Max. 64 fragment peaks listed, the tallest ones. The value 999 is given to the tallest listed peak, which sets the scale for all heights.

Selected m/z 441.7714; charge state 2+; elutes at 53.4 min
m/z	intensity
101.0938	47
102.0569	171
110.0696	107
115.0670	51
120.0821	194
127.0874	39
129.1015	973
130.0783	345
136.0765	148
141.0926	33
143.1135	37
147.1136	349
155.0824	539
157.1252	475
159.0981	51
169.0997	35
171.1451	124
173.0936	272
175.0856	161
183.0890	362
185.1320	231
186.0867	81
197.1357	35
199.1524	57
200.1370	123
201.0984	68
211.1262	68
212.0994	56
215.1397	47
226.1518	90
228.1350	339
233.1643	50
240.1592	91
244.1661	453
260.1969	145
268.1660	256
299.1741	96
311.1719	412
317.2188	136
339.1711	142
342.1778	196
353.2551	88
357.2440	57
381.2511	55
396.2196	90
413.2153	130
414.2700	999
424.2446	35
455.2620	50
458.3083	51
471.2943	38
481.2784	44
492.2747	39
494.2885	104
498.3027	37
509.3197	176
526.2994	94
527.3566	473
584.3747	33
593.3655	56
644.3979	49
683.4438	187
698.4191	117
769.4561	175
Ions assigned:
y1-H2O+ 129.1015
y2+ 244.1661
y1+ 147.1136
b2+ 185.1320
y7+ 769.4561
y6+ 698.4191
b3+ 299.1741
b5+ 526.2994
y3+ 357.2440
y4+ 471.2943
a5+ 498.3027
y5+ 584.3747
Peptide candidates:
1) IANLNIPK (probable, 90%)
PTMs: none
Calculated mass: 881.5335 Da
Precursor error: -5.9 ppm
Bond coverage: 7 of 7
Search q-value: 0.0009
Order not shown by the fragments: none
Likely co-fragmented peptide: EAGVLPGIK (2+), giving y2+ 260.1969, y3+ 317.2188, y4+ 414.2700, y5+ 527.3566, y7+ 683.4438

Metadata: Sample source (organism): Solanum tuberosum. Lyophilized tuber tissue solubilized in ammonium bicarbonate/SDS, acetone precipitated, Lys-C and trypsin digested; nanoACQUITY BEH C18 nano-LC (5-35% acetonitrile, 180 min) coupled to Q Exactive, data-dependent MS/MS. enzyme=trypsin. The instrument was Q Exactive.